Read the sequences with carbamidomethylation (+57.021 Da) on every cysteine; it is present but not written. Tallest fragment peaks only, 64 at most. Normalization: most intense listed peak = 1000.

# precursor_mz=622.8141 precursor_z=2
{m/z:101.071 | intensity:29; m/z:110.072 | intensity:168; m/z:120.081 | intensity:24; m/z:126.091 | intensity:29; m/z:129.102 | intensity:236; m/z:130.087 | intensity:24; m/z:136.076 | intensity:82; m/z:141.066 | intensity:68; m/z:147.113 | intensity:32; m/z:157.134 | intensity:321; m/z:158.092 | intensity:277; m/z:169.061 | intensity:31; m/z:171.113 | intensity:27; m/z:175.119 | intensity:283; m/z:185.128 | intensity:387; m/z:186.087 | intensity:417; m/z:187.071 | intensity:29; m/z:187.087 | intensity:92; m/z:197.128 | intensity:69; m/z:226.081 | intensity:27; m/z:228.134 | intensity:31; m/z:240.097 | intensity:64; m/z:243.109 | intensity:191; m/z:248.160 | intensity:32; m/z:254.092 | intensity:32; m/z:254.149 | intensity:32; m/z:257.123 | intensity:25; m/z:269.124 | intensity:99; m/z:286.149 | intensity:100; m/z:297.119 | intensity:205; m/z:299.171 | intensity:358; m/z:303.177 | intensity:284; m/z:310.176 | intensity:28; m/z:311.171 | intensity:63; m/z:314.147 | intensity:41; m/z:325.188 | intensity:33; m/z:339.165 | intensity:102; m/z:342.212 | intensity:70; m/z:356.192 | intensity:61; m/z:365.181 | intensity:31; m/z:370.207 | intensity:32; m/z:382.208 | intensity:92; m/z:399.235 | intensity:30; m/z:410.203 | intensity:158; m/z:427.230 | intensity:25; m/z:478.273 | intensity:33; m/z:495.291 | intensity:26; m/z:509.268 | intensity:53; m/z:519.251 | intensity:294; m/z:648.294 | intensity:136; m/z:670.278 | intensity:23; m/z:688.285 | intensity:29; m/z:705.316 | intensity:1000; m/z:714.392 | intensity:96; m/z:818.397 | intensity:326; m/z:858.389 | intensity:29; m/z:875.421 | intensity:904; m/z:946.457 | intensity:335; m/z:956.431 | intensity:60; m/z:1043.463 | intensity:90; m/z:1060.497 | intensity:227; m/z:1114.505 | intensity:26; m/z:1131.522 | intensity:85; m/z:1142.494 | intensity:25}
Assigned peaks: 175.119 y_1; 303.177 y_2; 519.251 y_4; 648.294 y_5; 705.316 y_6; 818.397 y_7; 875.421 y_8; 946.457 y_9; 1060.497 y_10; 185.128 b_2; 299.171 b_3; 370.207 b_4; 427.230 b_5; 158.092 y_1-17; 286.149 y_2-17; 688.285 y_6-17; 858.389 y_8-17; 1114.505 y_11-17; 410.203 b_5-17; 157.134 a_2; 342.212 a_4; 399.235 a_5; 169.061 int GE-18; 171.113 int GL; 186.087 int AN; 187.071 int GE; 228.134 int GLG; 243.109 int NAG; 257.123 int ANA; 314.147 int ANAG; 356.192 int NAGL; 101.071 immonium Q
Assignment: LANAGLGESEQR (prob. 0.99)
Mods: none; Calculated mass: 1243.6157 Da; Cleavages seen: 9 of 11; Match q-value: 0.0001; Order not shown by the fragments: L1-A2, S9-E10

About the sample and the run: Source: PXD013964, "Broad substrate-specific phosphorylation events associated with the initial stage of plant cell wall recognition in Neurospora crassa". Organism of origin: Neurospora crassa. Proteins were subjected to digestion with trypsin. The experiment used Q Exactive as its mass spectrometer.